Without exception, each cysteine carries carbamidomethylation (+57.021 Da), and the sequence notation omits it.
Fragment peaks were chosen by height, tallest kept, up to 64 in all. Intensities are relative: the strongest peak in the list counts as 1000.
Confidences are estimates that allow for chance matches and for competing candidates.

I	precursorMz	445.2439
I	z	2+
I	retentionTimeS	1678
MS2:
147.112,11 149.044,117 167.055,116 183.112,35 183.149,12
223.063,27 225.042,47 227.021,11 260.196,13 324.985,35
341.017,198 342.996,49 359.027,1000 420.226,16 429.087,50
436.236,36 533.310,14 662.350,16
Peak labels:
147.11	y1
260.20	y2
420.23	y3
533.31	y4
662.35	y5
436.24	precursor-H2O²⁺
Candidate sequences:
* QVELCLK, 90%
Formula: C38H68N10O12S
Calculated monoisotopic mass: 888.4739 Da
Matched intensity: 6%
Cleavages seen: 5 of 6
Source protein: Propane 2-monooxygenase, hydroxylase component small subunit (mimC, I7FA35)
Observed mass: 888.473 Da

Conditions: Species: Mycolicibacterium smegmatis. Conditions of this sample: material: cells; genotype: wild type (untagged); time: stationary phase (24 h); medium: Middlebrook 7H9 with 0.2% glycerol and 0.05% Tween 80; extract: anti-FLAG immunoprecipitation eluate. The peptides come from proteins digested with trypsin. These are HCD spectra acquired on Orbitrap Fusion Lumos.